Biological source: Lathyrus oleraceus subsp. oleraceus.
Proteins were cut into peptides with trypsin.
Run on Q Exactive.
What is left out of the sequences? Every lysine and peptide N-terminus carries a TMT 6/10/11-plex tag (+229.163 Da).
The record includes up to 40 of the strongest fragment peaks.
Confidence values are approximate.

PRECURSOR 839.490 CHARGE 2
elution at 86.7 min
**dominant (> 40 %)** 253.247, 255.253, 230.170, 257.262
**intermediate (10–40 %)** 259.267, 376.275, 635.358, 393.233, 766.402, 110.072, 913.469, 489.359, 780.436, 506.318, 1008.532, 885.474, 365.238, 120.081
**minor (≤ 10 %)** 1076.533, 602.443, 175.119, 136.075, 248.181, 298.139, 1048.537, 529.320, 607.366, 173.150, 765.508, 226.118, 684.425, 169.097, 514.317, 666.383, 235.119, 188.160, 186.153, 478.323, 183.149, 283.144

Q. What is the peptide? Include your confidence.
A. YLEMFYILK
ID confidence: 0.99

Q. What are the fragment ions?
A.
  120.081 Imm-F
  136.075 Imm-Y
  230.170 intact tag
  365.238 a1
  376.275 y1
  393.233 b1
  478.323 a2
  489.359 y2
  506.318 b2
  602.443 y3
  607.366 a3
  635.358 b3
  765.508 y4
  766.402 b4
  885.474 a5
  913.469 b5
  1048.537 a6
  1076.533 b6